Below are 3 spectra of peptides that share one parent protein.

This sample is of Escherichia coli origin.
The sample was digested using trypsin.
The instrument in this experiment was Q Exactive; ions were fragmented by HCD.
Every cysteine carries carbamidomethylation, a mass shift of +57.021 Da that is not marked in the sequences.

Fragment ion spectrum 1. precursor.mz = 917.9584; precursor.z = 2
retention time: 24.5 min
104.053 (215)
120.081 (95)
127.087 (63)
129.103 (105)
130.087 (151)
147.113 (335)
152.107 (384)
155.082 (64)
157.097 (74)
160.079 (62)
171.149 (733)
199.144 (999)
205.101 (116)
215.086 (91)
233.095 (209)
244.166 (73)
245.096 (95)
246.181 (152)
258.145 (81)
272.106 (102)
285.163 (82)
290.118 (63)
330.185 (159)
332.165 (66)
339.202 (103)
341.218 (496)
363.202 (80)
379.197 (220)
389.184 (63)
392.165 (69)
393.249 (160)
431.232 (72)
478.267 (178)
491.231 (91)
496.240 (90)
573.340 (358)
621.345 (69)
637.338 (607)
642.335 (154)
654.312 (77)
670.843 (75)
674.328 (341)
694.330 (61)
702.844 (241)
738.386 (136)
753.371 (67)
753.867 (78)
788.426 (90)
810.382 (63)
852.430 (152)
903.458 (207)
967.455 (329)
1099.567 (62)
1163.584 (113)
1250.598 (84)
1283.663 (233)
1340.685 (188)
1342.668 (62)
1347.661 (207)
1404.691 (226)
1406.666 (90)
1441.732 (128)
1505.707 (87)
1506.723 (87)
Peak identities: 147.11 is y1 +K | 246.18 is y2 +V | 393.25 is y3 +F | 637.34 is y5 +PM(+15.99) | 738.39 is y6 +T | 852.43 is y7 +N | 967.46 is y8 +D | 1163.58 is y9 +K(+68.03) | 1250.60 is y10 +S | 1347.66 is y11 +P | 674.33 is y11^2 | 1404.69 is y12 +G | 702.84 is y12^2 | 753.37 is y13^2 +T | 199.14 is b2 +VV | 330.19 is b3 +M | 431.23 is b4 +T | 129.10 is y1-18 | 130.09 is y1-17 | 573.34 is y5-64 | 788.43 is y7-64 | 903.46 is y8-64 | 1283.66 is y11-64 | 642.34 is y11-64^2 | 1340.69 is y12-64 | 670.84 is y12-64^2 | 694.33 is y12-17^2 | 1441.73 is y13-64 | 810.38 is y14-17^2 | 171.15 is a2 | 127.09 is int. GP-28 | 155.08 is int. GP | 205.10 is int. MT-28 | 215.09 is int. MT-18 | 233.10 is int. MT | 245.10 is int. PM(+15.99) | 272.11 is int. MTG-18 | 290.12 is int. MTG | 332.17 is int. VMT | 389.18 is int. VMTG | 392.17 is int. PM(+15.99)F | 491.23 is int. PM(+15.99)FV | 496.24 is int. PSK(+68.03)D | 104.05 is Imm-M | 120.08 is Imm-F | 753.87 is y13^2 isotope
Leading candidate: VVMTGPSK(+68.03)DNTPM(+15.99)FVK
Confidence: 99%

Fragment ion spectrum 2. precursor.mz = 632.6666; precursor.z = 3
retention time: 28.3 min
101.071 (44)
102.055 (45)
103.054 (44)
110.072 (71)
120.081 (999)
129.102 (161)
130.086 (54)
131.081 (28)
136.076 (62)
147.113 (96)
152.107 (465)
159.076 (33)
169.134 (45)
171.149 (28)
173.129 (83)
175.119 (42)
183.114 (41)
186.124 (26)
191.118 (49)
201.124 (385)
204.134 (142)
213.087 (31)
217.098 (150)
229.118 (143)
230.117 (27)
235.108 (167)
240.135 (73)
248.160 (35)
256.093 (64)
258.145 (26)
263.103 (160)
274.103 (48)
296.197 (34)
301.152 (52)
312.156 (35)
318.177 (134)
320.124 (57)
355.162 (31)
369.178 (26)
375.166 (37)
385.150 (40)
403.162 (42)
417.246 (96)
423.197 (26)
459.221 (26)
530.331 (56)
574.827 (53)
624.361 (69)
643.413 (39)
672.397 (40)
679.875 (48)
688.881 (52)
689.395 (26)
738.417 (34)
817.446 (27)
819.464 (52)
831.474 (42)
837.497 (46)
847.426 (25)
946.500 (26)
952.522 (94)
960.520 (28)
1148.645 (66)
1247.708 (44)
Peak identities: 147.11 is y1 +K | 204.13 is y2 +G | 318.18 is y3 +N | 417.25 is y4 +V | 530.33 is y5 +I | 643.41 is y6 +L | 837.50 is y8 +GH | 952.52 is y9 +D | 1148.65 is y10 +K(+68.03) | 574.83 is y10^2 | 1247.71 is y11 +V | 624.36 is y11^2 | 688.88 is y12^2 +E | 738.42 is y13^2 +V | 817.45 is y15^2 +GT | 263.10 is b2 +FD | 320.12 is b3 +G | 129.10 is y1-18 | 130.09 is y1-17 | 186.12 is y2-18 | 301.15 is y3-17 | 679.88 is y12-18^2 | 403.16 is b4-18 | 235.11 is a2 | 131.08 is int. GT-28 | 159.08 is int. GT | 173.13 is int. TV-28 | 183.11 is int. TV-18 | 201.12 is int. TV | 229.12 is int. VE | 240.14 is int. GTV-18 | 256.09 is int. DGT-18 | 258.15 is int. GTV | 274.10 is int. DGT | 296.20 is int. VK(+68.03) | 312.16 is int. K(+68.03)D | 369.18 is int. K(+68.03)DG | 423.20 is int. DGHL | 102.06 is Imm-E | 110.07 is Imm-H | 120.08 is Imm-F
Leading candidate: FDGTVEVK(+68.03)DGHLIVNGK
Confidence: 99%

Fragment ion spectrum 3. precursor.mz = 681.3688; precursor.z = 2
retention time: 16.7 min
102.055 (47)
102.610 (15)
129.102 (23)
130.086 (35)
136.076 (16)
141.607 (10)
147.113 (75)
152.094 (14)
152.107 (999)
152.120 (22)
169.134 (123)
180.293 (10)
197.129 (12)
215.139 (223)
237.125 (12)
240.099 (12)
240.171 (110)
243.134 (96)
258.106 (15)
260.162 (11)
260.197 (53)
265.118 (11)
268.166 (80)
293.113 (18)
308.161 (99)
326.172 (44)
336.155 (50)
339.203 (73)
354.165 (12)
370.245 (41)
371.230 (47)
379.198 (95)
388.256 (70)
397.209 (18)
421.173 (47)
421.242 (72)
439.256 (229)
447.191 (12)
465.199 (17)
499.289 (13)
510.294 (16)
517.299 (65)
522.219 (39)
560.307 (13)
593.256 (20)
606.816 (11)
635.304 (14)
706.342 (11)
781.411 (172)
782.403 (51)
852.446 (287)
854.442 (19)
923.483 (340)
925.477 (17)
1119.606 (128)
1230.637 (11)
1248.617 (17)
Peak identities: 147.11 is y1 +K | 260.20 is y2 +I | 388.26 is y3 +Q | 517.30 is y4 +E | 781.41 is y6 +TY | 852.45 is y7 +A | 923.48 is y8 +A | 1119.61 is y9 +K(+68.03) | 560.31 is y9^2 | 243.13 is b2 +LE | 439.26 is b3 +K(+68.03) | 510.29 is b4 +A | 129.10 is y1-18 | 130.09 is y1-17 | 370.25 is y3-18 | 371.23 is y3-17 | 499.29 is y4-18 | 1230.64 is y10-18 | 421.24 is b3-18 | 215.14 is a2 | 237.13 is int. TY-28 | 240.10 is int. EQ-18 | 240.17 is int. K(+68.03)A-28 | 258.11 is int. EQ | 265.12 is int. TY | 268.17 is int. K(+68.03)A | 293.11 is int. YE | 308.16 is int. EK(+68.03)-18 | 326.17 is int. EK(+68.03) | 336.16 is int. ATY | 339.20 is int. K(+68.03)AA | 379.20 is int. EK(+68.03)A-18 | 397.21 is int. EK(+68.03)A | 421.17 is int. YEQ | 465.20 is int. ATYE | 522.22 is int. TYEQ | 102.06 is Imm-E | 136.08 is Imm-Y
Leading candidate: LEK(+68.03)AATYEQIK
Confidence: 99%

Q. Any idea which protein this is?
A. Glyceraldehyde-3-phosphate dehydrogenase A (gapA, P0A9B4).

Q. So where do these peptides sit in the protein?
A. FDGTVEVKDGHLIVNGK (54-70), VVMTGPSKDNTPMFVK (117-132), LEKAATYEQIK (247-257).

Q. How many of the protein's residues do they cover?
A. Of 331 residues, they cover 44 (13%).